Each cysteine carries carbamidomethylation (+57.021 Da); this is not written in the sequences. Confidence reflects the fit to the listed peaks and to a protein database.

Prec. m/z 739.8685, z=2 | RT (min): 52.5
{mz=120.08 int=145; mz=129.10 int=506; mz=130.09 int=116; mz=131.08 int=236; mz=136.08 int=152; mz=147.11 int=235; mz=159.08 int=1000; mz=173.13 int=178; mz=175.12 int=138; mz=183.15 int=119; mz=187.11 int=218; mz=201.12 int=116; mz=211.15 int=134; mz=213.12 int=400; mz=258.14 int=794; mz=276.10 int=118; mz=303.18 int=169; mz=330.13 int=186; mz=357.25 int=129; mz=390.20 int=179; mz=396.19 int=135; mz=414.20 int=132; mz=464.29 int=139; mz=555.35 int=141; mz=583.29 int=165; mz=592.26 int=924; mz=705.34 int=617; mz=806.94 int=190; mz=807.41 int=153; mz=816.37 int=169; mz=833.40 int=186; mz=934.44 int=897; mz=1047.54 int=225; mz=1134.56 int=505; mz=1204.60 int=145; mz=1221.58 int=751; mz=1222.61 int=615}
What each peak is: y1 147.11 | y3 390.20 | y5 592.26 | y6 705.34 | y7 833.40 | y8 934.44 | y9 1047.54 | y10 1134.56 | y11 1221.58 | b2 159.08 | b3 258.14 | y1-H2O 129.10 | y1-NH3 130.09 | y7-NH3 816.37 | b5-H2O 414.20 | a2 131.08 | internal SL-CO 173.13 | internal VS 187.11 | internal SL 201.12
Ranked matches:
* SAVSSLTQISDNEK (confidence 0.99)
Modified residues: none | Chemical formula: C60H103N17O26 | Monoisotopic mass: 1477.7260 Da | Precursor mass error: -2.4 ppm | Intensity explained: 70% | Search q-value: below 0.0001 | Protein match: UTP--glucose-1-phosphate uridylyltransferase (A0A3Q7GKC8) | Location: 20-33 | Observed mass: 1477.722 Da | Order taken from the database: S1-A2, S10-D11, N12-E13

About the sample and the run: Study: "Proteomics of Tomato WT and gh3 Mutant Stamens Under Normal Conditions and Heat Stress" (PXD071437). The analysed material came from Solanum lycopersicum. Sample conditions: strain: Micro-Tom; material: stamens from 10 mm floral buds. The protease here was trypsin. These spectra were measured on Q Exactive.